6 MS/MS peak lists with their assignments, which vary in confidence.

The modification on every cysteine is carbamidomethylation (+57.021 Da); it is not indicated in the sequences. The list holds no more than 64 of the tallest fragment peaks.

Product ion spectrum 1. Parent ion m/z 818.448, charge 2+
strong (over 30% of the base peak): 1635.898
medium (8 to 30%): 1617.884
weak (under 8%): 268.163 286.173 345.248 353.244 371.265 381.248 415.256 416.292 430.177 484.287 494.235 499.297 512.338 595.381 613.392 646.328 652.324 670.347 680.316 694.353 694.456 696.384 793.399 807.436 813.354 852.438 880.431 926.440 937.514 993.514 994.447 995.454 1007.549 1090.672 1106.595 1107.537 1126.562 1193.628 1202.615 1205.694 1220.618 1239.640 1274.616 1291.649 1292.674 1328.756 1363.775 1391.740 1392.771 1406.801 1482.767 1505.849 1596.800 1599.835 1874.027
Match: ETSGNLEQLLLAVVK plus a sodium ion in place of a proton (+21.982 Da), site not determined
Assignment confidence: 35%
Could also be: other (prob. 65%)
Peak identities: 1635.898 = parent | 1107.537 = b10 | 1220.618 = b11 | 1291.649 = b12 | 416.292 = y4 | 512.338 = y5-NH3 | 345.248 = y3 | 1202.615 = b11-H2O | 1274.616 = b12-NH3 | 994.447 = b9

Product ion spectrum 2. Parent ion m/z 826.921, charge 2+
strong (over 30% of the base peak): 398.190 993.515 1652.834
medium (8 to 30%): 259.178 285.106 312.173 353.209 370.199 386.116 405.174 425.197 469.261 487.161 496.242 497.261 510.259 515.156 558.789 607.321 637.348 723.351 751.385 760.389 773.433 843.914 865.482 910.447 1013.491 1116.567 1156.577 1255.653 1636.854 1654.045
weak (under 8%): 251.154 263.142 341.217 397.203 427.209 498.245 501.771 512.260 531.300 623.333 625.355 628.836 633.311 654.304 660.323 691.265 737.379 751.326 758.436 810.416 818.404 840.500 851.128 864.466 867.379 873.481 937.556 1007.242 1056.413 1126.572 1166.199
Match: [Delta:H(2)C(2)]-EELVYELNPLDHR
Assignment confidence: 90%
Peak identities: 1652.834 = parent | 398.190 = b3 | 993.515 = y8 | 285.106 = b2 | 1156.577 = y9 | 637.348 = y5 | 751.385 = y6 | 312.173 = y2 | 497.261 = b4 | 370.199 = a3 | 1255.653 = y10 | 427.209 = y3 | 660.323 = b5 | 818.404 = parent-NH3^2 | 864.466 = y7

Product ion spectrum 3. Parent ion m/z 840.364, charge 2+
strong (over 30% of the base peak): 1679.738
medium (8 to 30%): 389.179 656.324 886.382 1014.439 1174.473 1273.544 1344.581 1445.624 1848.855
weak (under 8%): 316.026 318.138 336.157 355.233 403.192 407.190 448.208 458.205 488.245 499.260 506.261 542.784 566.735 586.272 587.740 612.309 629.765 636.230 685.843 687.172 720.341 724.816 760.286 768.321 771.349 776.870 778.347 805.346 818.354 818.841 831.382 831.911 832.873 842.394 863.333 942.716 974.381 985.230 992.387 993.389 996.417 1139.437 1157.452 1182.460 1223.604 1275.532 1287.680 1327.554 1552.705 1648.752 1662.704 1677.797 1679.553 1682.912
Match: SFTAVCQDDGTWHR
Assignment confidence: 99%
Peak identities: 1174.473 = y9 | 389.179 = b4-H2O | 886.382 = y7 | 1014.439 = y8 | 1273.544 = y10 | 1344.581 = y11 | 656.324 = y5 | 1445.624 = y12 | 771.349 = y6 | 587.740 = y9^2 | 488.245 = b5-H2O | 336.157 = b3 | 407.190 = b4 | 506.261 = b5 | 1182.460 = b11 | 1327.554 = y11-NH3 | 996.417 = y8-H2O | 1157.452 = y9-NH3

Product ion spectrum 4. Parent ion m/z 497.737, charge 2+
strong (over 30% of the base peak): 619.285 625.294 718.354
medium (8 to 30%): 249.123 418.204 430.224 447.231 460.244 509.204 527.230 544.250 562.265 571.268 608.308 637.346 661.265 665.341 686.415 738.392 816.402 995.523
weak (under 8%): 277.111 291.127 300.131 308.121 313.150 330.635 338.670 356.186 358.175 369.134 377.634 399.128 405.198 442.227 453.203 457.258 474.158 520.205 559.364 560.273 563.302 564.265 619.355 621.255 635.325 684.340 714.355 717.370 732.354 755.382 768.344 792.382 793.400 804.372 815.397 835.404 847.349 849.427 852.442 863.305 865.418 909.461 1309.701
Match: EFVGN[Deamidated]WNK
Assignment confidence: 95%
Peak identities: 619.285 = y5 | 718.354 = y6 | 562.265 = y4 | 249.123 = a2 | 447.231 = y3 | 544.250 = y4-H2O | 865.418 = y7 | 358.175 = b3-H2O

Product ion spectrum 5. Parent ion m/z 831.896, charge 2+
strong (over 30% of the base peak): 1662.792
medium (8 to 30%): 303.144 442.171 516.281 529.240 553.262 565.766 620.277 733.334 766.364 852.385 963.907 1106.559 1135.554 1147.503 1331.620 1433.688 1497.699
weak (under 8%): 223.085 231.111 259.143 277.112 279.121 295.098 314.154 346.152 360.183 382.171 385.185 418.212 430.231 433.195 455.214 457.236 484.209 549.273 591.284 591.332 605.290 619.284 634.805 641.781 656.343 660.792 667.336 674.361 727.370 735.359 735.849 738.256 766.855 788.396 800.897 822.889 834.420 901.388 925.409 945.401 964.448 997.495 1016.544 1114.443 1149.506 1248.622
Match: MVTALGTHWHPEHF
Assignment confidence: 99%
Peak identities: 1147.503 = y9 | 529.240 = y4 | 303.144 = y2 | 852.385 = y6 | 1497.699 = b13 | 766.364 = y13^2 | 1331.620 = y11 | 516.281 = b5 | 314.154 = b3-H2O | 385.185 = b4-H2O | 656.343 = b7-H2O | 674.361 = b7 | 822.889 = parent-H2O^2 | 997.495 = b9

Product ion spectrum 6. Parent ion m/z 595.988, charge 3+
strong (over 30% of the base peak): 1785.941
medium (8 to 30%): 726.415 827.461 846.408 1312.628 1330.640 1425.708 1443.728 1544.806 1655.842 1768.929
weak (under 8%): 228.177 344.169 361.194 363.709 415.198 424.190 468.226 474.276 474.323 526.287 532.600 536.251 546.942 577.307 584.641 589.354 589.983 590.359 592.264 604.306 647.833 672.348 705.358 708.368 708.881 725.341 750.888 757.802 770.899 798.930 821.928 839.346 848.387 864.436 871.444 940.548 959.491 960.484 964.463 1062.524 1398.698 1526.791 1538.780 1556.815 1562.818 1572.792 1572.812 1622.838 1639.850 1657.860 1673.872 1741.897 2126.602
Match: LQHLENE[Dehydrated]LTHDIITK
Assignment confidence: 85%
Could also be: other (prob. 15%)
Peak identities: 1785.941 = parent | 1312.628 = b11 | 827.461 = y7 | 1425.708 = b12 | 726.415 = y6 | 1655.842 = y14-NH3 | 846.408 = b7 | 1544.806 = y13 | 1639.850 = b14 | 589.983 = parent-H2O^3 | 1526.791 = y13-H2O | 1622.838 = b14-NH3 | 647.833 = y11^2 | 361.194 = b3-H2O | 363.709 = y6^2 | 474.323 = y4 | 1538.780 = b13 | 474.276 = b4-H2O | 589.354 = y5 | 415.198 = b7-NH3^2 | 604.306 = b5-NH3 | 526.287 = y9^2 | 940.548 = y8 | 959.491 = b8

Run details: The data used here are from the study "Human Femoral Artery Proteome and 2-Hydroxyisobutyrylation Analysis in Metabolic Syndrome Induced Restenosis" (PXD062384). The sample was sourced from Homo sapiens. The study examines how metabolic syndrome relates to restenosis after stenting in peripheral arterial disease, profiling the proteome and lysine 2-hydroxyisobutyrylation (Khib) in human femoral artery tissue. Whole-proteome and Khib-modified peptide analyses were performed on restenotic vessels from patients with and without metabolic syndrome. Tissue ground in liquid nitrogen, lysed in Triton X-100 buffer with protease inhibitors, acetone precipitated, trypsin digested, reduced and alkylated, desalted on Strata X SPE; Khib peptide enrichment for the modification analysis; timsTOF Pro LC-MS/MS. The peptides result from digestion with trypsin. The spectra were recorded on timsTOF Pro. Note that fragments of known charge are reported as if singly charged.